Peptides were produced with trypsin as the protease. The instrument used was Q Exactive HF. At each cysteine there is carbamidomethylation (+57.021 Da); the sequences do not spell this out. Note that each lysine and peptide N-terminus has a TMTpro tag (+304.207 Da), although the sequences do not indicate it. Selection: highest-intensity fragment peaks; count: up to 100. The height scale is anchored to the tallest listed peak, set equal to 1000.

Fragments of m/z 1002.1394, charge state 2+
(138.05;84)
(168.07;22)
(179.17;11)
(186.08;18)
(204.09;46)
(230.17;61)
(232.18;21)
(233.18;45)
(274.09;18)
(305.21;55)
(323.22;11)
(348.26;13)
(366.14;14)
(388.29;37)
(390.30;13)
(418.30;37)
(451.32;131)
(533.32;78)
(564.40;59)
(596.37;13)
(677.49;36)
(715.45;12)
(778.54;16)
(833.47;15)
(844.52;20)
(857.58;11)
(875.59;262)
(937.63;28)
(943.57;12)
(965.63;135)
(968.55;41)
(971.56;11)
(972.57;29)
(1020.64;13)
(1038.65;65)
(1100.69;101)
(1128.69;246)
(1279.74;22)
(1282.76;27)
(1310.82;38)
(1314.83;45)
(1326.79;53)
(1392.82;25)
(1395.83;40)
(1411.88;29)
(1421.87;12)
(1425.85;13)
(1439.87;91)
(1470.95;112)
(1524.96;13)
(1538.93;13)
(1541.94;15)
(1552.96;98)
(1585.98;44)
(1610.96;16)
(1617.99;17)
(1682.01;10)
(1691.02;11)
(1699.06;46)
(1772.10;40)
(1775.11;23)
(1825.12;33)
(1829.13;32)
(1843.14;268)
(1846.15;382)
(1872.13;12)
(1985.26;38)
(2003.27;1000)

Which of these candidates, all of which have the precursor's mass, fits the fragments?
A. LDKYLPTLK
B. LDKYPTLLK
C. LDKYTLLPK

Select B (LDKYPTLLK). Series b and y, matched ions: 12 for A, 15 for B and 10 for C.

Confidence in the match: firm
Peak assignments: 451.32 (y1) | 564.40 (y2) | 677.49 (y3) | 778.54 (y4) | 875.59 (y5) | 1038.65 (y6) | 1470.95 (y7) | 1585.98 (y8) | 418.30 (b1) | 533.32 (b2) | 965.63 (b3) | 1128.69 (b4) | 1326.79 (b6) | 1439.87 (b7) | 1552.96 (b8) | 857.58 (y5-H2O) | 1020.64 (y6-H2O) | 1421.87 (b7-H2O) | 390.30 (a1) | 937.63 (a3) | 1100.69 (a4) | 1411.88 (a7) | 1524.96 (a8) | 2003.27 (precursor) | 305.21 (intact tag)